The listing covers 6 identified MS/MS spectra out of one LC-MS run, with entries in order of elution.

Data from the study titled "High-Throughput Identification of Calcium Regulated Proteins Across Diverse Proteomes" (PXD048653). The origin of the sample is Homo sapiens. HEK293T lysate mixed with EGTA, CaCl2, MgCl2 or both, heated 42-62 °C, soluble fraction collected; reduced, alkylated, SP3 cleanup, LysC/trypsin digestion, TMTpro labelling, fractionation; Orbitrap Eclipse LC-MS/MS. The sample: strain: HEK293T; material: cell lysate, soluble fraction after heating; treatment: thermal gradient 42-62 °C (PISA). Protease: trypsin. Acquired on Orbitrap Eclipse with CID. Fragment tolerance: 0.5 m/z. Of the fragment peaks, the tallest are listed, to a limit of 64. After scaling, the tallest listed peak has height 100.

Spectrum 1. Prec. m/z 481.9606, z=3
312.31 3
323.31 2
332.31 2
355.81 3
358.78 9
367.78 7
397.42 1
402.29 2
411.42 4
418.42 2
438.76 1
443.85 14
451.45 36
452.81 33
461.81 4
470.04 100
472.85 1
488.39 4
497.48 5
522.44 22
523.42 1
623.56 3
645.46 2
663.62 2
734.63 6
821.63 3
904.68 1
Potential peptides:
  (+304.21)-LTGSASTAK(+304.21), 99%
Labelled peaks: 312.31: y3(2+); 355.81: y4(2+); 358.78: b5-H2O(2+); 367.78: b5(2+); 411.42: b6(2+); 418.42: b1; 451.45: y1; 452.81: b7-H2O(2+); 461.81: b7(2+); 488.39: b8-H2O(2+); 497.48: b8(2+); 522.44: y2; 523.42: y2 iso1; 623.56: y3; 645.46: b4-H2O; 663.62: b4; 734.63: b5; 821.63: b6

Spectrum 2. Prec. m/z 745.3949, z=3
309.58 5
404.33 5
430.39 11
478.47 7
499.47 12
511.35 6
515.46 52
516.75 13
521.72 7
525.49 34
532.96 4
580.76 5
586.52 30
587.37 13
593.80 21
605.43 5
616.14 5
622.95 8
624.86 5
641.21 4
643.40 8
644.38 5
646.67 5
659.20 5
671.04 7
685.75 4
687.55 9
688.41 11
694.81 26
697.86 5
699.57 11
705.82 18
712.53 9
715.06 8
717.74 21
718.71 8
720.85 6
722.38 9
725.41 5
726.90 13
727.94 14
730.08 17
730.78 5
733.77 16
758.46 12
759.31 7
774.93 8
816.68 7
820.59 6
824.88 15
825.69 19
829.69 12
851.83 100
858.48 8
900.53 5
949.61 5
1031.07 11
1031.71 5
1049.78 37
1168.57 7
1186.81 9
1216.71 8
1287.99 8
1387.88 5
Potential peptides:
  (+304.21)-VAGGGSSGATPTSAAATAPSGVR, 99%
Labelled peaks: 404.33: b1; 515.46: y5; 525.49: b10(2+); 586.52: y6; 587.37: y6 iso1; 593.80: y13(2+); 646.67: b5; 659.20: b13-H2O(2+); 687.55: y7; 694.81: b14-H2O(2+); 730.08: b15-H2O(2+); 733.77: b6; 758.46: y8; 759.31: y8 iso1; 820.59: b7; 829.69: y9; 851.83: b18-H2O(2+) or y20(2+); 1031.71: b10-H2O; 1049.78: b10; 1387.88: b14-H2O

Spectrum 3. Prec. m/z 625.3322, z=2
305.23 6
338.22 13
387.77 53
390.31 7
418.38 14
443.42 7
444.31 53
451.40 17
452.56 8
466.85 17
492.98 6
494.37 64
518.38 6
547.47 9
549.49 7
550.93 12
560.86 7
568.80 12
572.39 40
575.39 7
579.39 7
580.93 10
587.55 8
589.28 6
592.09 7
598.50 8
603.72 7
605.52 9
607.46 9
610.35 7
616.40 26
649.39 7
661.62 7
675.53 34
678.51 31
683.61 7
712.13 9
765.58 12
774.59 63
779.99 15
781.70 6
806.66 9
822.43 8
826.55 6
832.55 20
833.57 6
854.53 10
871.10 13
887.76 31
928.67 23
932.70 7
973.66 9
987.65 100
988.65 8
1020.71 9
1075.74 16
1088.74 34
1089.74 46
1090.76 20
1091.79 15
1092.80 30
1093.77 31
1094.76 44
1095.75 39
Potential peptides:
  (+304.21)-IMESYFR, 90%
Labelled peaks: 305.23: y2-NH3; 390.31: a1; 418.38: b1; 549.49: b2; 572.39: y4; 616.40: precursor-H2O(2+); 678.51: b3; 683.61: y5-H2O; 765.58: b4; 832.55: y6; 833.57: y6 iso1; 928.67: b5; 1075.74: b6

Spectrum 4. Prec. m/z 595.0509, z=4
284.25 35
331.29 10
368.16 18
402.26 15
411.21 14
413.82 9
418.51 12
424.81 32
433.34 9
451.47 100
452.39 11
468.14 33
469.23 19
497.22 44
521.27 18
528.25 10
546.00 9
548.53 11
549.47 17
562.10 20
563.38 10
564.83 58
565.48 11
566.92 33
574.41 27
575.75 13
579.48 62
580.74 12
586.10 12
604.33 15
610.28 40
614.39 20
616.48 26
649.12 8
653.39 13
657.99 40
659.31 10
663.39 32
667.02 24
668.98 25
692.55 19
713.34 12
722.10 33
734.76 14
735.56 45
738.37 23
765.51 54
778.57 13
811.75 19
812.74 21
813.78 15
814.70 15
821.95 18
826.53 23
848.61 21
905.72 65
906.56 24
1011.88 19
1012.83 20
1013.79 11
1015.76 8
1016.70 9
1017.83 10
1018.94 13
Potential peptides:
  (+304.21)-LEGMLSQSVSSQYNM(+15.99)AGVR, 99%
Labelled peaks: 331.29: y3; 402.26: y4; 418.51: b1; 521.27: y9(2+); 549.47: y5; 564.83: y10(2+); 604.33: b3; 614.39: y11(2+); 657.99: y12(2+); 663.39: y6; 668.98: b10(2+); 722.10: y13(2+); 735.56: b4; 765.51: y14(2+); 821.95: y15(2+); 826.53: y7; 848.61: b5

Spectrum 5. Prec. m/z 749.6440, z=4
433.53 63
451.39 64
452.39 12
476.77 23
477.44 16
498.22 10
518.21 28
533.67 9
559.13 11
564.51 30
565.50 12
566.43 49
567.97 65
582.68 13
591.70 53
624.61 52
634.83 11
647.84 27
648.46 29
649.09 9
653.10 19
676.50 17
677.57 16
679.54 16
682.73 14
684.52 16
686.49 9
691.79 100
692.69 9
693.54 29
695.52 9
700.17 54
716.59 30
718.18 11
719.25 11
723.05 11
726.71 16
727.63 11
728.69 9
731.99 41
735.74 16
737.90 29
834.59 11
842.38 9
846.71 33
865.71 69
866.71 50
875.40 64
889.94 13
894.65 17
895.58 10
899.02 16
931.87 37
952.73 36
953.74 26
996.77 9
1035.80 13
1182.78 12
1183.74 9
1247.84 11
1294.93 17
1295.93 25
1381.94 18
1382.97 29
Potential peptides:
  (+304.21)-MLGEDGQVIGPSQESAGEVGALDK(+304.21), 90%
Labelled peaks: 451.39: y1; 452.39: y1 iso1; 566.43: y2; 567.97: b8(2+); 679.54: y3; 846.71: y14(2+); 875.40: y15(2+); 931.87: y16(2+); 952.73: b16(2+); 1247.84: b9

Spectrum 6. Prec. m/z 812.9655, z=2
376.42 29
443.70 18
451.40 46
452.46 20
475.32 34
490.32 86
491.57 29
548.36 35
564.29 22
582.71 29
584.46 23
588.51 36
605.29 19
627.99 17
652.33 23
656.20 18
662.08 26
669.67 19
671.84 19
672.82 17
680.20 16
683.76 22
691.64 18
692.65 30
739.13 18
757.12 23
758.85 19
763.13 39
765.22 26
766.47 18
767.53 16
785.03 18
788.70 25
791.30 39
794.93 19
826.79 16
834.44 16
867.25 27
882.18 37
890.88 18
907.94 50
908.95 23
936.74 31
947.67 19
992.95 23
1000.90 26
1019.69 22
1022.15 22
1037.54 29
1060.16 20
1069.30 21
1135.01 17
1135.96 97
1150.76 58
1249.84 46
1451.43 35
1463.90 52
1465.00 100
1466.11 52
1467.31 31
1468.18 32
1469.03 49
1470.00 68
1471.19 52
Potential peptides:
  (+304.21)-AVLTFALDSVER, 99%
Labelled peaks: 376.42: b1; 475.32: b2; 490.32: y4; 588.51: b3; 605.29: y5; 907.94: b6; 908.95: b6 iso1; 936.74: y8; 1019.69: y9-H2O; 1037.54: y9; 1135.96: b8; 1150.76: y10; 1249.84: y11